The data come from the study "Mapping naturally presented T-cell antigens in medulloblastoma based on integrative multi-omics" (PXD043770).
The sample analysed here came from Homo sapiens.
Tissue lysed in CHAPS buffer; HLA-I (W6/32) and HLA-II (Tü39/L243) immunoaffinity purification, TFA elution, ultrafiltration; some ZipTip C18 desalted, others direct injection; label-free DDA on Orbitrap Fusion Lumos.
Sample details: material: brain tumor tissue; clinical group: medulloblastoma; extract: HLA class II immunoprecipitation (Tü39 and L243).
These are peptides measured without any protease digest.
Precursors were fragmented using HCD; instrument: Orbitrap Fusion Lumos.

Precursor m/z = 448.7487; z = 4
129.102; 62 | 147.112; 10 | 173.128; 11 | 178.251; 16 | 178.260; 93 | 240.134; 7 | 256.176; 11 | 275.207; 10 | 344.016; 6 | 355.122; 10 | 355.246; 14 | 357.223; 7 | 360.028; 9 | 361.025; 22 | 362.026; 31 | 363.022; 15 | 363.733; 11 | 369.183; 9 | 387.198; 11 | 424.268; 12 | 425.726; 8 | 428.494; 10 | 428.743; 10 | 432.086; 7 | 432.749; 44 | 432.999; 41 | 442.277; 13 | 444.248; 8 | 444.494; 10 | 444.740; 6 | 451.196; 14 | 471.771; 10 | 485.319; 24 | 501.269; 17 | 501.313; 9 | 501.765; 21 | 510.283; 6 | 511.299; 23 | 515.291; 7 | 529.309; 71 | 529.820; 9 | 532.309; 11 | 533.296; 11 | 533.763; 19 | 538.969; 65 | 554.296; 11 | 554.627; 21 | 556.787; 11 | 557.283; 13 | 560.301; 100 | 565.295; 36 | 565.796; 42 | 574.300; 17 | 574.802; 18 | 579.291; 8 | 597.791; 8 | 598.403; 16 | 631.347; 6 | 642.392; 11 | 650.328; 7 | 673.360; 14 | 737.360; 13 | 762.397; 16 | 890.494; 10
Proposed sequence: ISRIKQSELSAKM[Oxidation]RE (confidence 99%)
Mods: oxidation on M13
Formula: C74H134N24O25S
Monoisotopic mass: 1790.9673 Da
Precursor mass error: -0.9 ppm
Share of listed intensity explained: 38%
Cleavages seen: 9 of 14
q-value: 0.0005
Source protein: Apolipoprotein C-I (APOC1, P02654)
Observed mass: 1790.966 Da
Stretches of unproven order: S2-R3, I4-K5, S7-E8, M13-E15
Fragment annotation: 173.128 [a2], 357.223 [b3], 363.733 [b6^2], 369.183 [y6^2], 387.198 [y3-CH4SO], 425.726 [y7^2], 432.749 [prec-CH4SO^4], 432.999 [prec-CH4SO^4 13C], 444.248 [prec-H2O^4], 444.494 [prec-NH3^4], 451.196 [y3], 471.771 [b8^2], 485.319 [int(SRIK)], 501.765 [y9-CH4SO^2], 515.291 [y4-CH4SO], 533.763 [y9^2], 560.301 [y14^3], 565.796 [y10-CH4SO^2], 579.291 [y4], 597.791 [y10^2], 598.403 [b5], 650.328 [y5], 673.360 [y6-CH4SO], 737.360 [y6]
Apparently also in the isolation window: RVVSSIEQKTEGAEKK (4+), giving 147.112 [y1], 256.176 [b2], 275.207 [y2], 355.246 [b3], 442.277 [b4], 529.309 [b5], 532.309 [y5], 642.392 [b6], 762.397 [y7], 890.494 [y8]